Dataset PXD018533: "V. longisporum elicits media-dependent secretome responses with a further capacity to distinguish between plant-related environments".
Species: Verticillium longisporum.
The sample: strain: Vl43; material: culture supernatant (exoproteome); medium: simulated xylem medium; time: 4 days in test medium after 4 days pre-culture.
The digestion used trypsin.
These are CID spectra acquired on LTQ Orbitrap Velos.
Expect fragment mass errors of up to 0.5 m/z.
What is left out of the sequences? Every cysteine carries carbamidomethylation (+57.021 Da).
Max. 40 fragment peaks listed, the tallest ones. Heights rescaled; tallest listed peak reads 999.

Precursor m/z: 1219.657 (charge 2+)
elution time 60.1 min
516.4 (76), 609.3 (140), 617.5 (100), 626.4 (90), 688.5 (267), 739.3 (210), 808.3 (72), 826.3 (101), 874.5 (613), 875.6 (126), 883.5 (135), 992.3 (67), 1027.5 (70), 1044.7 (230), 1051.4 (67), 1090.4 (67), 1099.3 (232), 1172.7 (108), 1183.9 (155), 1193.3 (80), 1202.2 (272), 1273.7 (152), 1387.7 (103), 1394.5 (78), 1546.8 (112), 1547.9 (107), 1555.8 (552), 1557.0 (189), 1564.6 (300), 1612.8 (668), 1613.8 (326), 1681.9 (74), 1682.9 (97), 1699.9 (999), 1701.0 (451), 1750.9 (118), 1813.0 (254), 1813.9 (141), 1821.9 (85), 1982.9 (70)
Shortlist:
* IQE(me)AGLISGPANTQGIWATDLLR (prob. 85%)
* none of these (prob. 15%)
Mods: methylation on E3 | Neutral mass: 2437.299 Da | Residues the ladder does not order: I1-Q2, E3-A4, G5-L6, P10-A11, G15-I16, D20-R23
Fragment annotation:
516.4 (76) <y4>, 609.3 (140) <b6-NH3>, 617.5 (100) <y5>, 626.4 (90) <b6>, 688.5 (267) <y6>, 739.3 (210) <b7>, 808.3 (72) <b8-H2O>, 826.3 (101) <b8>, 874.5 (613) <y7>, 875.6 (126) <y7 13C>, 883.5 (135) <b9>, 992.3 (67) <y19²⁺>, 1027.5 (70) <?>, 1044.7 (230) <y9>, 1051.4 (67) <b11>, 1090.4 (67) <?>, 1099.3 (232) <y21²⁺>, 1172.7 (108) <y10>, 1183.9 (155) <?>, 1193.3 (80) <?>, 1202.2 (272) <?>, 1273.7 (152) <y11>, 1387.7 (103) <y12>, 1394.5 (78) <b14>, 1546.8 (112) <b16-H2O>, 1547.9 (107) <?>, 1555.8 (552) <y14>, 1557.0 (189) <y14 13C>, 1564.6 (300) <b16>, 1612.8 (668) <y15>, 1613.8 (326) <y15 13C>, 1681.9 (74) <y16-H2O>, 1682.9 (97) <y16-NH3>, 1699.9 (999) <y16>, 1701.0 (451) <y16 13C>, 1750.9 (118) <b17>, 1813.0 (254) <y17>, 1813.9 (141) <y17 13C>, 1821.9 (85) <b18>, 1982.9 (70) <y19>